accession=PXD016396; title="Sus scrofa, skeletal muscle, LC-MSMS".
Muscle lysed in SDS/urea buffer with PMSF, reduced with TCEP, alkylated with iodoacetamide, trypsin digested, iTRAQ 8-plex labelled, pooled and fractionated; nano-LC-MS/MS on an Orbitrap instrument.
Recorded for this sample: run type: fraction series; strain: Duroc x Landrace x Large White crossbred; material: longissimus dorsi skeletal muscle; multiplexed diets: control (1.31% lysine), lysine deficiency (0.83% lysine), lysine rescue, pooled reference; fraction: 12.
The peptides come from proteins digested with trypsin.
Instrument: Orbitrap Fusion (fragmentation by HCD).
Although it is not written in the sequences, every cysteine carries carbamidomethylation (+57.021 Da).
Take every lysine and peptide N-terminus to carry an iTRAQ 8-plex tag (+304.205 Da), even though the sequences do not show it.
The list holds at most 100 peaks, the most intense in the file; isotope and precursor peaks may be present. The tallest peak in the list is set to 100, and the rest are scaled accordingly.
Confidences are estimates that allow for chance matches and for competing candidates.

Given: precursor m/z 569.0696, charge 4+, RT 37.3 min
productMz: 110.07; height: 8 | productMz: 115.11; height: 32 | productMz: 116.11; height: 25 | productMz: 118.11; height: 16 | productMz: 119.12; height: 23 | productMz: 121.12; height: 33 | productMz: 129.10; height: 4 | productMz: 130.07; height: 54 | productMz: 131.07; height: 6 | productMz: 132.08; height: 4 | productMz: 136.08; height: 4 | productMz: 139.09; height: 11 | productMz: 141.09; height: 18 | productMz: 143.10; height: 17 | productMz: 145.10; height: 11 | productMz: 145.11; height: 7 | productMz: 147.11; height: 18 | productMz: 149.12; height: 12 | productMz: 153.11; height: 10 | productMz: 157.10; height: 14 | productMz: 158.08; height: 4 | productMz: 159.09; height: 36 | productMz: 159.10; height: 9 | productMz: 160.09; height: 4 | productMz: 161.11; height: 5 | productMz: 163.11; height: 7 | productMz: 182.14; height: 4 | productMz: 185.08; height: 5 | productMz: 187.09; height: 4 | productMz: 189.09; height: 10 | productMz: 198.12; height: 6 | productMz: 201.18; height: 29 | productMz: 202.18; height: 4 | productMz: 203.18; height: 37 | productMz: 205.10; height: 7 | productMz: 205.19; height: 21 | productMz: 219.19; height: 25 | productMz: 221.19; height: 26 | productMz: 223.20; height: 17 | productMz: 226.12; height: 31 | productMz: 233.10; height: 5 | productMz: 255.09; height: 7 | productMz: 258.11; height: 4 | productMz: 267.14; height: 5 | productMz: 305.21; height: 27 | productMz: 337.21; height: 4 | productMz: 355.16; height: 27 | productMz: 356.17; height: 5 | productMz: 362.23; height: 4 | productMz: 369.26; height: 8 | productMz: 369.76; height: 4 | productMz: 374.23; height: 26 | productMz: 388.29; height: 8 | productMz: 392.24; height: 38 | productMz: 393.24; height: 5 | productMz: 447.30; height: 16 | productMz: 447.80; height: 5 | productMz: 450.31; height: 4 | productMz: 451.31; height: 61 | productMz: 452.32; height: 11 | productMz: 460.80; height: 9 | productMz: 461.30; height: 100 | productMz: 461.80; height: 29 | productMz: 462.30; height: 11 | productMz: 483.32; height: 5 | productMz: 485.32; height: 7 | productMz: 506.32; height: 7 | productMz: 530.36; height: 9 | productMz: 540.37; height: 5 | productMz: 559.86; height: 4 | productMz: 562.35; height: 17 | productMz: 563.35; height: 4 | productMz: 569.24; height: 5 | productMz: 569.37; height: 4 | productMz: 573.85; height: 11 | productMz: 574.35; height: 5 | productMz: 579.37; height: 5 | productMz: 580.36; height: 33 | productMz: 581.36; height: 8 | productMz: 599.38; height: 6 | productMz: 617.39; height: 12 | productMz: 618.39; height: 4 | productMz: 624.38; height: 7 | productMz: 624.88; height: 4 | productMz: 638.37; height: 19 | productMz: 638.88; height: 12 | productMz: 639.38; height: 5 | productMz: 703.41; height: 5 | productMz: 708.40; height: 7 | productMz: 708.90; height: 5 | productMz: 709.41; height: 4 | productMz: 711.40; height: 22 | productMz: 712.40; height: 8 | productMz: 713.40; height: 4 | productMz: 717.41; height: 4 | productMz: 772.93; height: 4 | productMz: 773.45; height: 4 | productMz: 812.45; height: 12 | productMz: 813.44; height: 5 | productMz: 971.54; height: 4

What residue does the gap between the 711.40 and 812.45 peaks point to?
It works out to 101.05, which fits threonine (T) (residue mass 101.05).

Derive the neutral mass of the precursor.
(m/z − 1.00728) × 4 = 2272.249 Da.

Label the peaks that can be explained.
451.31 is y1 +K | 580.36 is y2 +E | 711.40 is y3 +M | 812.45 is y4 +T | 392.24 is b1 +S | 461.30 is b3^2 +PK | 573.85 is b5^2 +PQ | 638.37 is b6^2 +E | 562.35 is y2-H2O | 772.93 is b8-H2O^2 | 355.16 is int PQE | 159.09 is immonium W | 305.21 is cleaved tag | 115.11 is reporter ion | 116.11 is reporter ion | 118.11 is reporter ion | 119.12 is reporter ion | 121.12 is reporter ion | 356.17 is int PQE iso1 | 393.24 is b1 iso1 | 452.32 is y1 iso1 | 461.80 is b3^2 iso1 | 462.30 is b3^2 iso2 | 563.35 is y2-H2O iso1 | 574.35 is b5^2 iso1 | 581.36 is y2 iso1 | 638.88 is b6^2 iso1 | 639.38 is b6^2 iso2 | 712.40 is y3 iso1 | 713.40 is y3 iso2 | 813.44 is y4 iso1

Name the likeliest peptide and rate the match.
SPKPQEWTMEK
Confidence in the match: near certain, 99%